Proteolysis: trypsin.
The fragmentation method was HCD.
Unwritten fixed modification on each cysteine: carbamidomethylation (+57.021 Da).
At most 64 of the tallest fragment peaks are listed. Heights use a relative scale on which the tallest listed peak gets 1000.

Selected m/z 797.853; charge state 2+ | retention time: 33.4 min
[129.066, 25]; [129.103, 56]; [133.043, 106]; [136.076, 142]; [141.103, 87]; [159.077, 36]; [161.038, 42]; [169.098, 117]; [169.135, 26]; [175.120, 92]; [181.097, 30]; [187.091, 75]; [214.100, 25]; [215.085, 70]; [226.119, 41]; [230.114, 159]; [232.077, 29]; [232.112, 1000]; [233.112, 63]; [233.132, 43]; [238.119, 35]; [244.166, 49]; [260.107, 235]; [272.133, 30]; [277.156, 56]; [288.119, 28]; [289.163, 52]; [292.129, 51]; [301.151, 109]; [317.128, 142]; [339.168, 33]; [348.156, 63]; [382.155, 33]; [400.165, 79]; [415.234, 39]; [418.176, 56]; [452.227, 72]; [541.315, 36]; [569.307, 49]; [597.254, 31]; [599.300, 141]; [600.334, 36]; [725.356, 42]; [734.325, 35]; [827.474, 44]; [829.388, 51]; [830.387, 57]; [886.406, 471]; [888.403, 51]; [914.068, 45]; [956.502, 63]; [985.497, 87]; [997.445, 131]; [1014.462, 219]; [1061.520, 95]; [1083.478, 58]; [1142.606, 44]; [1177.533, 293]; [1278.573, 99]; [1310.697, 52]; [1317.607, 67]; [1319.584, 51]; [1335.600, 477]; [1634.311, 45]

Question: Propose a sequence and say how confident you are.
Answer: CVGTYQGTEFYNR (prob. 99%)

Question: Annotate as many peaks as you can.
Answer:
232.112,a2
1335.600,y11
886.406,y7
1177.533,y9
260.107,b2
1014.462,y8
136.076,immonium Y
317.128,b3
599.300,y4
997.445,y8-NH3
133.043,a1
1278.573,y10
175.120,y1
400.165,b4-H2O
452.227,y3
1317.607,y11-H2O
418.176,b4
289.163,y2
829.388,y6
292.129,YQ internal
159.077,GT internal
272.133,y2-NH3
288.119,GTE internal

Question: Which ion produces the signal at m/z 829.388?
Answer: The peak at m/z 829.388 is y6: the last 6 residues (TEFYNR), charge 1+.

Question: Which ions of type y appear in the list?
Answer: y1, y2, y3, y4, y6, y7, y8, y9, y10 and y11.

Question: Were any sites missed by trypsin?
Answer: Missed cleavages: none.